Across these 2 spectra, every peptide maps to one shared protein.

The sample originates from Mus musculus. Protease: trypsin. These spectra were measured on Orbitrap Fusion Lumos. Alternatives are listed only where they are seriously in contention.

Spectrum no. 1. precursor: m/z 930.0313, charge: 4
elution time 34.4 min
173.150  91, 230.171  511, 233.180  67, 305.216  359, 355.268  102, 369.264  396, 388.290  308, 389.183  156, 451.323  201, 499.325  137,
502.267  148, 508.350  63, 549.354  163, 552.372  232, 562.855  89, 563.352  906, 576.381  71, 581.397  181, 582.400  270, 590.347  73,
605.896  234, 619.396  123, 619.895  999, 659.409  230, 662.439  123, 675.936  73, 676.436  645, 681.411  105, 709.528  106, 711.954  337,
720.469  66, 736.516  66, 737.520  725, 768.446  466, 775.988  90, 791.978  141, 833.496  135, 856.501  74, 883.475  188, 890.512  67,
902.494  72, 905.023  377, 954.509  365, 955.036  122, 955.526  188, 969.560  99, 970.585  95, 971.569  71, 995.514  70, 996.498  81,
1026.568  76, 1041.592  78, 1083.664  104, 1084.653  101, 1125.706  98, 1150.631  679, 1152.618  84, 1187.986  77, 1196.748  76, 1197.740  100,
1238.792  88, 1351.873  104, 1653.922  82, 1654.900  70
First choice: [+304.2071]-K[+304.2071]PYQLIAQDNEPEK[+304.2071]PVADSETK[+304.2071]
Reliability: near certain
Explained peaks: 305.216 intact tag, 369.264 b1++, 389.183 int(PYQ), 451.323 y1, 499.325 b3++, 502.267 int(PYQL), 552.372 y2, 563.352 b4++, 619.895 b5++, 659.409 int(PEK[+304.2071]), 676.436 b6++, 681.411 y3, 709.528 a1, 711.954 b7++, 737.520 b1, 768.446 y4, 775.988 b8++, 791.978 y9++, 833.496 b9++, 856.501 y10++, 883.475 y5, 890.512 b10++, 905.023 y11++, 954.509 y6, 955.036 b11++, 969.560 y12++, 1026.568 y13++, 1125.706 b4, 1150.631 y8, 1238.792 b5, 1351.873 b6

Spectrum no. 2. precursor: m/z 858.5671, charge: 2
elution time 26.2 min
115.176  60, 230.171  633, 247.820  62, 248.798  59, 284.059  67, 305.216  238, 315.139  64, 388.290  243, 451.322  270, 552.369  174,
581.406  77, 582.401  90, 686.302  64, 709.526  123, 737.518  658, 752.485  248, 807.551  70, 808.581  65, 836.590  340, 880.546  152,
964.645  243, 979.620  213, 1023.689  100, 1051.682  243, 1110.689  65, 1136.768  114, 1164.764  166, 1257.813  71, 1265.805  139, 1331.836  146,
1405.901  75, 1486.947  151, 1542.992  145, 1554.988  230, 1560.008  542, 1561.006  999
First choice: [+304.2071]-K[+304.2071]VQSLTK[+304.2071]
Reliability: near certain
Explained peaks: 305.216 intact tag, 451.322 y1, 552.369 y2, 709.526 a1, 737.518 b1, 752.485 y4, 836.590 b2, 880.546 y5, 964.645 b3, 979.620 y6, 1023.689 a4, 1051.682 b4, 1136.768 a5, 1164.764 b5, 1265.805 b6

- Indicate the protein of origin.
  Excitatory amino acid transporter 1 (Slc1a3, P56564).

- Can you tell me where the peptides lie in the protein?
  KVQSLTK (32-38), KPYQLIAQDNEPEKPVADSETK (521-542).

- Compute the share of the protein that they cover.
  29 of 543 residues; coverage 5%.